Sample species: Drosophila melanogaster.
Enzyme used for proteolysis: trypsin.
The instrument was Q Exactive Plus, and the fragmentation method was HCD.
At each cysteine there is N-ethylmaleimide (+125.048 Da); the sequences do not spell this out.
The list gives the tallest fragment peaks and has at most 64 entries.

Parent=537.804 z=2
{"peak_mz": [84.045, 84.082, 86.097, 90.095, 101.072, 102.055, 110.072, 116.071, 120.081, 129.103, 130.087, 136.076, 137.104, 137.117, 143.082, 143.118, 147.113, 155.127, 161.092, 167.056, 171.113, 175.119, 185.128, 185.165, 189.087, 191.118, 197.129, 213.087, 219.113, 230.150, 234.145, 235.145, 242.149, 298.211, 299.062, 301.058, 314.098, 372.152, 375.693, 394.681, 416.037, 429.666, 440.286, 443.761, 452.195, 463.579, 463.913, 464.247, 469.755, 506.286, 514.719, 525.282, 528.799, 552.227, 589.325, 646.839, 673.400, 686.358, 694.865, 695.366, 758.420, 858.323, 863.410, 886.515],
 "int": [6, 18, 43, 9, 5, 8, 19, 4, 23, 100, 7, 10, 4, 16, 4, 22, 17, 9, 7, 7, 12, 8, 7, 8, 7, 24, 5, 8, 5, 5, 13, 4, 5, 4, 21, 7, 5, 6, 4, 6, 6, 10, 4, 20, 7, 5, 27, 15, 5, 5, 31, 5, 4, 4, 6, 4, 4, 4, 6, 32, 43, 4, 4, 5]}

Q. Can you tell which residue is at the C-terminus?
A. It is lysine (K).

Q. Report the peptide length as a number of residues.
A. 9 residues in total.

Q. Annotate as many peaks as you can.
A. 84.045: imm Q-NH3 | 84.082: imm K-NH3 | 86.097: imm L/I | 101.072: imm Q | 129.103: y1-H2O | 130.087: y1-NH3 | 147.113: y1 | 161.092: a2 | 189.087: b2 | 234.145: y2 | 443.761: y7^2+ | 525.282: PQWL internal | 528.799: p-H2O^2+ | 758.420: y6 | 886.515: y7

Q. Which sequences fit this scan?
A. {"STKPQWLSK": "secure"}